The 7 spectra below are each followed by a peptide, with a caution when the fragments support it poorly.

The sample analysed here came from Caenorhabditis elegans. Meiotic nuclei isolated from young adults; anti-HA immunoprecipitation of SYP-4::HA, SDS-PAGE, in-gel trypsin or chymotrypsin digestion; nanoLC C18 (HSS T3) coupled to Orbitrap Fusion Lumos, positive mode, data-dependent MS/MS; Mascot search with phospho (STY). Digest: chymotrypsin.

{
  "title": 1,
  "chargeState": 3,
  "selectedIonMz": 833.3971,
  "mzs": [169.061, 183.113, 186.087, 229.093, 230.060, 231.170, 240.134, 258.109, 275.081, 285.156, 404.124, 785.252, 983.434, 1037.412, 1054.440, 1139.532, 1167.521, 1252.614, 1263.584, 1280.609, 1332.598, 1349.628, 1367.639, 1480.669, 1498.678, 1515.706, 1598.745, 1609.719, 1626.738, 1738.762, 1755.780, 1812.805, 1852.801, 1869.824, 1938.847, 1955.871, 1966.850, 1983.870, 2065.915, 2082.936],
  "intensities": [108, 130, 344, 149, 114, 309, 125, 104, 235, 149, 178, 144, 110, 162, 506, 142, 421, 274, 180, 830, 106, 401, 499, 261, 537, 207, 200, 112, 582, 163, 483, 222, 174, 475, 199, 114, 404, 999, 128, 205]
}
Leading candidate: C(cam)NEEDHLRIISMQEGGNVGQVL (confidence 99%)
Modifications: carbamidomethylation on C1
Calculated mass: 2497.1690 Da
Cleavages seen: 15 of 21
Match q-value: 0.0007
Residues whose order the peaks leave open: C1-N2, E4-H6, L7-R8, G19-Q20, V21-L22
Ions assigned:
186.087	internal GQ
229.093	internal GGN
231.170	y2
258.109	internal QE
275.081	b2
285.156	internal VGQ
404.124	b3
785.252	b6
983.434	b17-H2O++
1037.412	b8-NH3
1054.440	b8
1139.532	a9
1167.521	b9
1252.614	a10
1263.584	b10-NH3
1280.609	b10
1349.628	b11-H2O
1367.639	b11
1480.669	b12-H2O
1498.678	b12
1598.745	a13
1609.719	b13-NH3
1626.738	b13
1738.762	b14-NH3
1755.780	b14
1812.805	b15
1852.801	b16-NH3
1869.824	b16
1955.871	a17
1966.850	b17-NH3
1983.870	b17
2065.915	b18-NH3
2082.936	b18

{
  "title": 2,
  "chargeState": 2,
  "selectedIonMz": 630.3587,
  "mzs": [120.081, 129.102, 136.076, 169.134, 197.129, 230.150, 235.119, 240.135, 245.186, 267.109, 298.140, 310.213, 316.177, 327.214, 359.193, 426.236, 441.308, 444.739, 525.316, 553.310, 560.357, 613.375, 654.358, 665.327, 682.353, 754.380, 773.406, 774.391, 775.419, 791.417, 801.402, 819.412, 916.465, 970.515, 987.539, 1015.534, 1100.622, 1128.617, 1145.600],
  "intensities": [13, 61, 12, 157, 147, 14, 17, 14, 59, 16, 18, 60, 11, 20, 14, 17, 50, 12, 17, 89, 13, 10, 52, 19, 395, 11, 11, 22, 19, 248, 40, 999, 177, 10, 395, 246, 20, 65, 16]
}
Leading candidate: RVAPEEHPVLL (confidence 99%)
Modifications: none
Calculated mass: 1258.7034 Da
Cleavages seen: 7 of 10
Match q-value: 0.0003
Residues whose order the peaks leave open: R1-A3, P4-E5
Ions assigned:
169.134	internal PV-CO
197.129	internal PV
235.119	internal HP
245.186	y2
267.109	internal EH
298.140	internal APE
310.213	internal PVL
327.214	b3
441.308	y4
525.316	a5
553.310	b5
654.358	a6
665.327	b6-NH3
682.353	b6
791.417	a7
801.402	b7-H2O
819.412	b7
916.465	b8
987.539	a9
1015.534	b9
1100.622	a10
1128.617	b10

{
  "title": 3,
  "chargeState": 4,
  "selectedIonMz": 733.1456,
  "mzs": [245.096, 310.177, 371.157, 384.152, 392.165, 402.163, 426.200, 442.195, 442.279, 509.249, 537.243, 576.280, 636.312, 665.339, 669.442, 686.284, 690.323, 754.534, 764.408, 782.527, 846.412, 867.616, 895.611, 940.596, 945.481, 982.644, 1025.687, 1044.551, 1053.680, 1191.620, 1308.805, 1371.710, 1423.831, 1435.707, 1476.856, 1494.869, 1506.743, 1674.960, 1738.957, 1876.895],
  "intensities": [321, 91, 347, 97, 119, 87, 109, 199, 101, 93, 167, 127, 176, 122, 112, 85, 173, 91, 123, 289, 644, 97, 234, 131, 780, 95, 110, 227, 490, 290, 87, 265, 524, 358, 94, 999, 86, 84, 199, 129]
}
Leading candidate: KGGAKKVIISAPSADAPM(ox)FVVGVNHEKY (confidence 99%)
Modifications: oxidation on M18
Calculated mass: 2928.5531 Da
Cleavages seen: 16 of 27
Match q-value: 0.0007
Residues whose order the peaks leave open: K1-K5, K6-V7, P12-A14, P17-M18, G22-V23, H25-E26, K27-Y28
Ions assigned:
245.096	internal PM(ox)
310.177	y2
371.157	internal PSAD
392.165	internal PM(ox)F
442.195	internal PSADA
442.279	b5
509.249	internal NHEK
576.280	y4
669.442	b7
690.323	y5
754.534	a8
782.527	b8
846.412	y7
867.616	a9
895.611	b9
945.481	y8
982.644	b10
1025.687	a11
1044.551	y9
1053.680	b11
1191.620	y10
1308.805	b14
1371.710	y12-CH4SO
1423.831	b15
1435.707	y12
1476.856	b16-H2O
1494.869	b16
1506.743	y13
1674.960	b18-CH4SO
1738.957	b18
1876.895	y17

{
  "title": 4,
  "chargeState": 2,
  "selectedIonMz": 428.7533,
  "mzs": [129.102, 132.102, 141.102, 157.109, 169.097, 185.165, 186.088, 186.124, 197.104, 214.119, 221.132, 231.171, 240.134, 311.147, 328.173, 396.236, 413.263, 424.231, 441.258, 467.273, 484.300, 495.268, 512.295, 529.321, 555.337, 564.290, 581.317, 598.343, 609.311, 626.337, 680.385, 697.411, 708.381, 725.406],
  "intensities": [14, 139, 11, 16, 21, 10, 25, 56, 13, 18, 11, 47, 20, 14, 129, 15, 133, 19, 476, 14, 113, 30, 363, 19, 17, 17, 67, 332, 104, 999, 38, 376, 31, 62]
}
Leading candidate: RGNLANVI (confidence 80%); RGNLANVL (confidence 15%)
Ions assigned for the leading candidate:
132.102	y1
186.088	internal AN
186.124	internal NV-CO
197.104	b2-NH3
214.119	internal NV
221.132	b4++
231.171	y2
311.147	b3-NH3
328.173	b3
413.263	a4
424.231	b4-NH3
441.258	b4
484.300	a5
495.268	b5-NH3
512.295	b5
598.343	a6
609.311	b6-NH3
626.337	b6
697.411	a7
708.381	b7-NH3
725.406	b7

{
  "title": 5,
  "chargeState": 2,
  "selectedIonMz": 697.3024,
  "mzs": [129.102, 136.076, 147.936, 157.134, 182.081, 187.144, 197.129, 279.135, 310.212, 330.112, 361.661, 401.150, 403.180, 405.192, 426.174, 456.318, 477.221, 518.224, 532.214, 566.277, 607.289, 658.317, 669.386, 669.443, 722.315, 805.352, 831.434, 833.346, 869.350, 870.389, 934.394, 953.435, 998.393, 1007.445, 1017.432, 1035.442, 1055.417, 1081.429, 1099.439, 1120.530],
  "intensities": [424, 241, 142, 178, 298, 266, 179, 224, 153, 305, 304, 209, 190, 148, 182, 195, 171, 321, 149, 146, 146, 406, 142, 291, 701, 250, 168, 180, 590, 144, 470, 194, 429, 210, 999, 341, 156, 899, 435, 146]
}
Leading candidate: TM(ox)RTTDM(ox)ETIY (confidence 98%)
Modifications: oxidation on M2 and oxidation on M7
Calculated mass: 1392.5901 Da
Cleavages seen: 7 of 10
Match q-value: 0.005
Residues whose order the peaks leave open: T1-R3
Ions assigned:
136.076	Imm-Y
182.081	y1
361.661	b6++
405.192	b3
426.174	b7-H2O++
607.289	b5
658.317	b6-CH4SO
722.315	b6
805.352	b7-CH4SO
869.350	b7
934.394	b8-CH4SO
998.393	b8
1035.442	b9-CH4SO
1081.429	b9-H2O
1099.439	b9

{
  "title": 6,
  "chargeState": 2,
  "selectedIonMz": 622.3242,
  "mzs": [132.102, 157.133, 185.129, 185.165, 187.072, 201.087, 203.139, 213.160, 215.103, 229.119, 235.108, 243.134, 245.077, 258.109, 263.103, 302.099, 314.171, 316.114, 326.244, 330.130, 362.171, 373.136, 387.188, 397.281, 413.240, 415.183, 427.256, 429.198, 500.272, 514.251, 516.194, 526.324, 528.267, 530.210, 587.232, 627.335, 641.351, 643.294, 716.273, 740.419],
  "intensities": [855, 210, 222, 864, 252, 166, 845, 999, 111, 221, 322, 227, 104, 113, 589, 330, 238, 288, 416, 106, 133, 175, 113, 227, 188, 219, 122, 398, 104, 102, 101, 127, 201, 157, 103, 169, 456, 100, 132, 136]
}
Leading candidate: VIIAEDVDGEAL (confidence 99%)
Modifications: none
Calculated mass: 1242.6343 Da
Cleavages seen: 8 of 11
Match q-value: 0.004
Residues whose order the peaks leave open: V1-I2, D8-E10
Ions assigned:
132.102	y1
185.129	y2-H2O
185.165	a2
187.072	internal GE
201.087	internal AE
203.139	y2
213.160	b2
215.103	internal DV
245.077	internal ED
258.109	internal GEA
302.099	internal DGE
314.171	y3-H2O
316.114	internal AED
326.244	b3
330.130	internal DVD
373.136	internal DGEA
397.281	b4
415.183	internal AEDV
427.256	internal IIAE
429.198	internal IAED
526.324	b5
641.351	b6
740.419	b7

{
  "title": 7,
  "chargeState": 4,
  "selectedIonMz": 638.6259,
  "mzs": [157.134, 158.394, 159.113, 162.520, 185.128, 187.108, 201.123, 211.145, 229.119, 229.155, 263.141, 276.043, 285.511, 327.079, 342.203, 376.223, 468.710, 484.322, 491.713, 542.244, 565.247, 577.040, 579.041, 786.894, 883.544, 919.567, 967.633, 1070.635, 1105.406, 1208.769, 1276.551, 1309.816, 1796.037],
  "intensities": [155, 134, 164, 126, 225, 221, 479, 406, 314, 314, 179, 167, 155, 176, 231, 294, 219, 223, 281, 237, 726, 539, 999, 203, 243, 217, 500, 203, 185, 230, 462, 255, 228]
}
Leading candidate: IDLASGGTAAAVSKTAVAPIERVKLL (confidence 60%)
Ions assigned:
201.123	a2
229.119	b2
342.203	b3
484.322	y8++
883.544	y17++
967.633	y8
1208.769	y11
1309.816	y12